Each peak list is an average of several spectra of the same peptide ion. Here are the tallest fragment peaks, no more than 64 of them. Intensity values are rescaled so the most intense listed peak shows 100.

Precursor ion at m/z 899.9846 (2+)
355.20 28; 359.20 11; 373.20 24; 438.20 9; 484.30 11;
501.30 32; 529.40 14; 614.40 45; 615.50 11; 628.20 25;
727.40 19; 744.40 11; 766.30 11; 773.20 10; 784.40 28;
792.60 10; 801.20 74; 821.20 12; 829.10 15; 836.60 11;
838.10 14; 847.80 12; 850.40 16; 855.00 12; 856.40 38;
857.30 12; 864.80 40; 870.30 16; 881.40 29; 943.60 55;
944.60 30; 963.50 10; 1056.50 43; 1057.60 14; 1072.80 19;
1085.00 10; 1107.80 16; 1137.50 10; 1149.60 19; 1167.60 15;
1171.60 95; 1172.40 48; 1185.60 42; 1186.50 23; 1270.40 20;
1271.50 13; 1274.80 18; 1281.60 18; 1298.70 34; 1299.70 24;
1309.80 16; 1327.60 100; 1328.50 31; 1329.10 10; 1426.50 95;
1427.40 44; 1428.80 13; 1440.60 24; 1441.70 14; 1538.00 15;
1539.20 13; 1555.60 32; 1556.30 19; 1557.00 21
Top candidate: VVC(cam)IGVDIDTLLQEPK [99%]
Modifications: carbamidomethylation on C3
Calculated monoisotopic mass: 1797.9546 Da
Explained intensity: 69%
Bond coverage: 13 of 15
Explained peaks:
* 355.20 = y3-H2O
* 359.20 = b3
* 373.20 = y3
* 484.30 = y4-NH3
* 501.30 = y4
* 529.40 = b5
* 614.40 = y5
* 615.50 = y5 isotope
* 628.20 = b6
* 727.40 = y6
* 801.20 = y14++
* 850.40 = y15++
* 856.40 = b8
* 857.30 = b8 isotope
* 943.60 = y8
* 944.60 = y8 isotope
* 1056.50 = y9
* 1057.60 = y9 isotope
* 1167.60 = b11-H2O
* 1171.60 = y10
* 1172.40 = y10 isotope
* 1185.60 = b11
* 1186.50 = b11 isotope
* 1298.70 = b12
* 1299.70 = b12 isotope
* 1327.60 = y12
* 1328.50 = y12 isotope
* 1426.50 = b13
* 1427.40 = b13 isotope
* 1440.60 = y13
* 1441.70 = y13 isotope
* 1555.60 = b14

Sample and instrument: The material is from Schizosaccharomyces pombe. Peptide fragmentation: CID. The fragment scans are low resolution (about ±0.5 m/z).